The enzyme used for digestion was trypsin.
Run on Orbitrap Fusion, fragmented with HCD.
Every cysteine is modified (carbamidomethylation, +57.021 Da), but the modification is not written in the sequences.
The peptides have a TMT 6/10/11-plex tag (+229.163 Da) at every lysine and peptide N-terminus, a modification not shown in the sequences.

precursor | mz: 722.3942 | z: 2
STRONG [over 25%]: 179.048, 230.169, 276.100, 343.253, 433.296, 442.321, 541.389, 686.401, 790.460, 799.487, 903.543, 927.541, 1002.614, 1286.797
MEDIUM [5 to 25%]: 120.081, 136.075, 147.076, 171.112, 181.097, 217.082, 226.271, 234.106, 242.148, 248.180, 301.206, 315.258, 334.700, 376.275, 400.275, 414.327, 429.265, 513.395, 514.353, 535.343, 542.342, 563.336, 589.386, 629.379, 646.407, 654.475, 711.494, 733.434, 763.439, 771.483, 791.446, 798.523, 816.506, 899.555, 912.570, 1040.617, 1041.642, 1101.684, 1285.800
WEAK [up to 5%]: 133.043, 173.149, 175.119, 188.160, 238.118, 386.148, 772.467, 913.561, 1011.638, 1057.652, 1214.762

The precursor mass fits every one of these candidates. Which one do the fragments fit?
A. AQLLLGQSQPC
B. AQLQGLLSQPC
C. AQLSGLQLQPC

(C)
For the b and y ions, the match counts are 6 for A, 6 for B and 9 for C.

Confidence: very high, 99%
Ion assignments:
ion	m/z
y1	179.048
y2	276.100
b1	301.206
b2	429.265
b4	629.379
b5	686.401
b6	799.487
b7	927.541
b8	1040.617
y3-H2O	386.148
a3	514.353
imm. C(cam)	133.043
whole tag	230.169